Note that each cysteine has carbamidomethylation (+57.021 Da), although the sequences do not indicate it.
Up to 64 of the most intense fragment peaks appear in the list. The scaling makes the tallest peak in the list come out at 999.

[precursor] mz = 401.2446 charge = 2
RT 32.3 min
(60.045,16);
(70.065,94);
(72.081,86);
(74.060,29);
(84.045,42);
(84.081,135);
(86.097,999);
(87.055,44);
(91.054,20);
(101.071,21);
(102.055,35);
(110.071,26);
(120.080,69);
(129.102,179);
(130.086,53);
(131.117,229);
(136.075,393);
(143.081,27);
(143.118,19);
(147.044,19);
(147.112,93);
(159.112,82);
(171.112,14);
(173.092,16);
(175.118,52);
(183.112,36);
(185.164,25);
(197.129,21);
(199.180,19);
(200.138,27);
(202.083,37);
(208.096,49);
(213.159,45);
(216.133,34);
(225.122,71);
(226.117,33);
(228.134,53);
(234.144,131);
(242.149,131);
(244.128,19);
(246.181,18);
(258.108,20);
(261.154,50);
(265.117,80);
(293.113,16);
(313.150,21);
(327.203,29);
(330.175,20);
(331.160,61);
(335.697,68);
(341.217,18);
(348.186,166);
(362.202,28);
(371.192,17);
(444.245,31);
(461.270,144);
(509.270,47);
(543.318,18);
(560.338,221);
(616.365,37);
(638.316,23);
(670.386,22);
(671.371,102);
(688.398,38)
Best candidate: LQVLNSK
Confidence in the match: very strong, 99%
Molecular formula: C35H64N10O11
Calculated mass: 800.4756 Da
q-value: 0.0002
Protein's organism: Mytilus edulis
Observed mass: 800.475 Da
Ions assigned:
mz,ion
86.097,imm L/I
560.338,y_5+
129.102,y_1-H2O+
348.186,y_3+
461.270,y_4+
84.081,imm K-NH3
242.149,b_2+
234.144,y_2+
671.371,y_6-NH3+
147.112,y_1+
72.081,imm V
225.122,b_2-NH3+
335.697,y_6-H2O++
331.160,y_3-NH3+
130.086,y_1-NH3+
228.134,internal-QV
213.159,internal-VL
87.055,imm N
84.045,imm Q-NH3
688.398,y_6+
202.083,internal-NS
216.133,y_2-H2O+
444.245,y_4-NH3+
327.203,internal-VLN
200.138,internal-QV-CO
185.164,internal-VL-CO
670.386,y_6-H2O+
101.071,imm Q
330.175,y_3-H2O+
341.217,b_3+
60.045,imm S

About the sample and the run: In terms of species, the sample is from Mytilus edulis. Enzyme used for proteolysis: trypsin. Mass spectrometer used: Q Exactive.